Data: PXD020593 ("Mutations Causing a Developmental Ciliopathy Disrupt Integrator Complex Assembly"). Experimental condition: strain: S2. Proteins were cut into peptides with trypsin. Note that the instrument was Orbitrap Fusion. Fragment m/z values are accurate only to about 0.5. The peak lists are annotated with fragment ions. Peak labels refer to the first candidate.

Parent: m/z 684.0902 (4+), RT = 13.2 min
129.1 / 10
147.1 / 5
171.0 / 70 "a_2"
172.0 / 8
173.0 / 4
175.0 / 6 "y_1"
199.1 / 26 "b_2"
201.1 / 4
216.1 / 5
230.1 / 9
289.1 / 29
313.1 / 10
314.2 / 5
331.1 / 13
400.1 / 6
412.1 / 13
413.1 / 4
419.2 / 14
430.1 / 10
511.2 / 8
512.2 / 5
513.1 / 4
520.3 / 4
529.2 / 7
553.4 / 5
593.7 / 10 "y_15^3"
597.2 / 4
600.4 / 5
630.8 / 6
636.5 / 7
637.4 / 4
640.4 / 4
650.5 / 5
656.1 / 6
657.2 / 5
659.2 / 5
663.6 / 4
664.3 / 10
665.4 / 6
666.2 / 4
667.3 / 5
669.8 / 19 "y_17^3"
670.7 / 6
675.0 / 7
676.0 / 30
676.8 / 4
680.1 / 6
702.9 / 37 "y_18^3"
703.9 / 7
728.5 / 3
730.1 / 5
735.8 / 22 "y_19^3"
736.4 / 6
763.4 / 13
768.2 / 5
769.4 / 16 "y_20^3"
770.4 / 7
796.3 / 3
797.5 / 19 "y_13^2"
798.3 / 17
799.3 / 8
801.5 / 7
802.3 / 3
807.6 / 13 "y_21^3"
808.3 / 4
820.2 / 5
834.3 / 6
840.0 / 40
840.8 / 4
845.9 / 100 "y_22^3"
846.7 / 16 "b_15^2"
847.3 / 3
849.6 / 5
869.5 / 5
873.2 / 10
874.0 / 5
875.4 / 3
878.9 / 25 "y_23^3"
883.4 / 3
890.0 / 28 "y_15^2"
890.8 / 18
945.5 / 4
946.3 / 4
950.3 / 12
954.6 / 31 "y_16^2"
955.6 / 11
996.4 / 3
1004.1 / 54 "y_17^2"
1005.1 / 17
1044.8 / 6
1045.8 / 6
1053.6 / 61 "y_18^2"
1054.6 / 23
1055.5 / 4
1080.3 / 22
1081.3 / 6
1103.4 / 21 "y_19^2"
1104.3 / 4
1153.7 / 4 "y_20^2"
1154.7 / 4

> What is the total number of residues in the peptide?
Number of residues: 24.

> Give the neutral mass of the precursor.
Mass (neutral) 2732.332 Da, computed as (m/z − 1.00728) × 4.

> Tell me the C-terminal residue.
Arginine (R)

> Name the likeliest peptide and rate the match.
{"VVDNTVVVEGKHEEREDGHGMIQR": 0.99}

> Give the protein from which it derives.
Heat shock protein 27 (Hsp27, P02518, Drosophila melanogaster), residues 108 to 131.

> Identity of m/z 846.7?
For m/z 846.7, the assignment is b_15^2: the first 15 residues (VVDNTVVVEGKHEER), charge 2+.